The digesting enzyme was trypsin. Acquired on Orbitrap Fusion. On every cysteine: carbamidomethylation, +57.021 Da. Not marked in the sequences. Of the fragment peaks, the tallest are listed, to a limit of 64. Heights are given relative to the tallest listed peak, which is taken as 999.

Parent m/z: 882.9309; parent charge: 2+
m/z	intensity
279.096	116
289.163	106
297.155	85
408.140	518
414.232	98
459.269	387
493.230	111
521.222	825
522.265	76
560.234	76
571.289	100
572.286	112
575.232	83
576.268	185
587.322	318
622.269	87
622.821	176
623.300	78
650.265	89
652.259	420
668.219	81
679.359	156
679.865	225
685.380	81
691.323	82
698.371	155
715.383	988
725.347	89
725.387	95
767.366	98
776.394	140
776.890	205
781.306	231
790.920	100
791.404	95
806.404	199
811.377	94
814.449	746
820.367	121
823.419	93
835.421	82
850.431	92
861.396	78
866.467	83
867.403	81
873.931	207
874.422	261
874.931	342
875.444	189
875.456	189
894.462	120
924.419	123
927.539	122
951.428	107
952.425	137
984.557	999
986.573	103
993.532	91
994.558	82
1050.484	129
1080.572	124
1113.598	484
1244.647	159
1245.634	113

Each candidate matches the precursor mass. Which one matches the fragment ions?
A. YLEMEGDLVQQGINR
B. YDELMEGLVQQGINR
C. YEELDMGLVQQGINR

Answer: B
Ion matches (b and y): 8 for A, 18 for B and 11 for C.

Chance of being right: 0.99
Interpreted peaks: b2 (279.10); y2 (289.16); b3 (408.14); y4 (459.27); a4 (493.23); b4 (521.22); y5 (587.32); y11++ (622.82); b5 (652.26); y12++ (679.36); y12++ iso1 (679.87); y6-NH3 (698.37); y6 (715.38); b6 (781.31); y7 (814.45); parent-H2O++ (873.93); parent-NH3++ (874.42); parent-NH3++ iso1 (874.93); y8 (927.54); b8 (951.43); y9 (984.56); b9 (1050.48); y10 (1113.60); y11 (1244.65)